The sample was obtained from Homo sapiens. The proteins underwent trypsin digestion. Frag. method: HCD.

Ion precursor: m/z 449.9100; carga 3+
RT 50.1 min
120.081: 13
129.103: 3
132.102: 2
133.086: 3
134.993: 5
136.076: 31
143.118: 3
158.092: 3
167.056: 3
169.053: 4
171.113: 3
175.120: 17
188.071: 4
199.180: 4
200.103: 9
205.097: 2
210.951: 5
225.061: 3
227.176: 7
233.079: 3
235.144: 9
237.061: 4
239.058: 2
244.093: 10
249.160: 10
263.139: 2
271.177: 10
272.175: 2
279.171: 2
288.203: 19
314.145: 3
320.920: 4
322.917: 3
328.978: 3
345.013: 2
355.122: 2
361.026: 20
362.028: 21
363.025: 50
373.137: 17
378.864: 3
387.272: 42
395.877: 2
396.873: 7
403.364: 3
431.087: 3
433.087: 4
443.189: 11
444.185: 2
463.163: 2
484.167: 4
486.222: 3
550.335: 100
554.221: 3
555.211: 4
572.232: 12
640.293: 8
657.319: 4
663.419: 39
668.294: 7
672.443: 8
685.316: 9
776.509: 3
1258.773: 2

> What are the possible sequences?
* AQNEEILYVLR (90%)

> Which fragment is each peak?
m/z 550.335: y_4
m/z 387.272: y_3
m/z 663.419: y_5
m/z 136.076: imm Y
m/z 288.203: y_2
m/z 373.137: int(NEE)
m/z 175.120: y_1
m/z 572.232: b_5
m/z 443.189: b_4
m/z 271.177: y_2-NH3
m/z 244.093: int(NE)
m/z 200.103: b_2
m/z 235.144: int(YV-CO)
m/z 685.316: b_6
m/z 668.294: b_6-NH3
m/z 227.176: int(IL)
m/z 657.319: a_6
m/z 199.180: int(IL-CO)
m/z 486.222: int(NEEI)
m/z 776.509: y_6
m/z 314.145: b_3
m/z 158.092: y_1-NH3
m/z 554.221: b_5-H2O
m/z 263.139: int(YV)
m/z 355.122: int(NEE-H2O)

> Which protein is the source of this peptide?
UDP-glucose:glycoprotein glucosyltransferase 2 (UGGT2, Q9NYU1), residues 206 to 216.

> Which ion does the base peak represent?
That peak, m/z 550.335, is y_4: the last 4 residues (YVLR), charge 1+.

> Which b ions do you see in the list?
b2, b3, b4, b5 and b6.